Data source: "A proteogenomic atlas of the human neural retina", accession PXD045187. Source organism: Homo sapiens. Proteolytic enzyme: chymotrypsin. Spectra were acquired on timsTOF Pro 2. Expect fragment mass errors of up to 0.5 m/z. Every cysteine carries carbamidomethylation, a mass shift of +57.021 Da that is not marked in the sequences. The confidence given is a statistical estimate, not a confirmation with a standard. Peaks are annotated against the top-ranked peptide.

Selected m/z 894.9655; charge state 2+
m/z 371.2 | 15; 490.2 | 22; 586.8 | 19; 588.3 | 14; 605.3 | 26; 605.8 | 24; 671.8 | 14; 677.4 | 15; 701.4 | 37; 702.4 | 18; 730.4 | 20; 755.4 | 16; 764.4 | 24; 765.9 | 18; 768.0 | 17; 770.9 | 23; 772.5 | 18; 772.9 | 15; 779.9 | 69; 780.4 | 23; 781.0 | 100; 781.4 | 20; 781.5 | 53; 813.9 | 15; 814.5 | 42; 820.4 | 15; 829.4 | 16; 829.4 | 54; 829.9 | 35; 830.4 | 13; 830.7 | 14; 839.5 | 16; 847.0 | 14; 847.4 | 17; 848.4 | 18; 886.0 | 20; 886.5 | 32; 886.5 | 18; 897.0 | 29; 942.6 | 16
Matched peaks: {"y7": 701.4, "y8": 814.5, "y9": 942.6, "b5": 490.2, "b6": 605.3, "b8": 847.4, "b15^2": 779.9, "b4-18": 371.2, "b8-18": 829.4, "p-18^2": 886.0, "y7 isotope": 702.4}
Proposed sequence: TATDTDELQLKAGDVVL
Reliability: confident, 99%
Mods: none
Formula: C76H129N19O30
Calculated mass: 1787.9153 Da
Share of listed intensity explained: 30%
Bond coverage: 6 of 16
Source protein: Myc box-dependent-interacting protein 1 (BIN1, O00499)
Position in protein: 532-548
Species: Homo sapiens
Order taken from the database: T1-T5, E7-L8, K11-V15, V16-L17